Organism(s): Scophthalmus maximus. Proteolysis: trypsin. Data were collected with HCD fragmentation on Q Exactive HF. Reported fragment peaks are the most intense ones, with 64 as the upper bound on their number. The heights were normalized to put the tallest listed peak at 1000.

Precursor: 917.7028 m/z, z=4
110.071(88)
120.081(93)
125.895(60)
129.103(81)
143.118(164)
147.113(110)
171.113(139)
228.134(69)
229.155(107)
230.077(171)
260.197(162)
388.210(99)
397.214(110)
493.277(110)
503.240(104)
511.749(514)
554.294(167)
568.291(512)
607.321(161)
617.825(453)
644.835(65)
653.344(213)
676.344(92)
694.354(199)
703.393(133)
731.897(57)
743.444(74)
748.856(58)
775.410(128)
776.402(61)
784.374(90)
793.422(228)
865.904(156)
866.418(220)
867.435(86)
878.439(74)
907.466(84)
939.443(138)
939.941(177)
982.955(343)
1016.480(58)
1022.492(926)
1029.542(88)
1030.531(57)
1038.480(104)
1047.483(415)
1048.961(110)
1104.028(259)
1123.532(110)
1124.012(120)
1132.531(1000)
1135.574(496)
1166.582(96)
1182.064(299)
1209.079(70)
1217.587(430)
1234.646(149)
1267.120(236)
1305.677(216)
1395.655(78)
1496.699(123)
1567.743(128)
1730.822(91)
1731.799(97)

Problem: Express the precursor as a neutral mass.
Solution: Multiplying (m/z − 1.00728) by 4 gives a neutral mass of 3666.782 Da.

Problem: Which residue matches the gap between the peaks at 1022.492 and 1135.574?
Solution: The residue matching the gap of 113.082 is leucine or isoleucine (L/I), residue mass 113.084.

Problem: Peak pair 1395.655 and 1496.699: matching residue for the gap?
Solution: Delta = 101.044; match: threonine (T) (residue mass 101.048).

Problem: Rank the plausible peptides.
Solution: HELLNSVNDIVAVGIESFYATNDHYYSNEILK - confident

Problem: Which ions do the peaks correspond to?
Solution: 110.07 imm H | 120.08 imm F | 129.10 y1-H2O | 143.12 VA-CO internal | 147.11 y1 | 171.11 VA internal | 228.13 LN internal | 230.08 ND internal | 260.20 y2 | 388.21 b7-H2O++ | 397.21 b7++ | 493.28 b4 | 503.24 b9-NH3++ | 511.75 b9++ | 568.29 b10++ | 607.32 b5 | 617.83 b11++ | 644.84 b12-NH3++ | 653.34 b12++ | 676.34 b6-H2O | 694.35 b6 | 703.39 y6 | 748.86 y12++ | 775.41 b7-H2O | 776.40 b7-NH3 | 784.37 y13++ | 793.42 b7 | 865.90 y14++ | 907.47 b8 | 939.44 y15++ | 939.94 y15++ iso1 | 982.96 y16++ | 1022.49 b9 | 1038.48 y17-H2O++ | 1047.48 y17++ | 1104.03 y18++ | 1123.53 y19-H2O++ | 1124.01 y19-NH3++ | 1132.53 y19++ | 1135.57 b10 | 1166.58 y9 | 1182.06 y20++ | 1209.08 y21-NH3++ | 1217.59 y21++ | 1234.65 b11 | 1267.12 y22++ | 1305.68 b12 | 1395.66 y11 | 1496.70 y12 | 1567.74 y13

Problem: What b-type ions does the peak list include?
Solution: b4, b5, b6, b7, b8, b9, b10, b11 and b12.

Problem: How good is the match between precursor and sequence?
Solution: m/z (calc) = 917.7033; error = -0.6 ppm.

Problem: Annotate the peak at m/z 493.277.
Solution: At m/z 493.277 the ion is b4, which denotes the first 4 residues (HELL), charge 1+.